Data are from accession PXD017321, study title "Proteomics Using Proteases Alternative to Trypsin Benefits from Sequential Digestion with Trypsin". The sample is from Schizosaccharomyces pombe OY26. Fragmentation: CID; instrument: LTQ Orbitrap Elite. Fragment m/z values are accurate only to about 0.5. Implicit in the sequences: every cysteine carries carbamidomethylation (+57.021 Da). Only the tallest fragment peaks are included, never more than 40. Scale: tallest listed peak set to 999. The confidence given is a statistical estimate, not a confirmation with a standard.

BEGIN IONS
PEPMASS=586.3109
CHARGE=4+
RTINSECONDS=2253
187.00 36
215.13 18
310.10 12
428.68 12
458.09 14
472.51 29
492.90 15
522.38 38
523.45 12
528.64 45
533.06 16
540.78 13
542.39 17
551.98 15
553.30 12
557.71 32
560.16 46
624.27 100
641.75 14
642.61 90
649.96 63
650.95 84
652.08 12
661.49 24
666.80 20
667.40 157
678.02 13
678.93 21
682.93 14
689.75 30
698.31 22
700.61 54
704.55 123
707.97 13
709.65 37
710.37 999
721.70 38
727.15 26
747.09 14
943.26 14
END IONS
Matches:
* DVEESRNLVQEPKHRSKKY, strong, 90%
Molecular formula: C100H164N32O33; Error: +0.3 ppm; Intensity explained: 66%; Source protein: Meiotically up-regulated gene 35 protein (mug35, O94435); Protein positions: 163-181; Taxon: Schizosaccharomyces pombe; Precursor neutral mass: 2341.214 Da; Residues whose order the peaks leave open: D1-V2, R6-L8, Q10-Y19
Peak assignments:
a2 187.00
b8++ 472.51
b5 560.16
y15+++ 624.27
y10++ 650.95
y16+++ 667.40
b12-H2O++ 689.75
b6-H2O 698.31
y11++ 700.61
y17+++ 710.37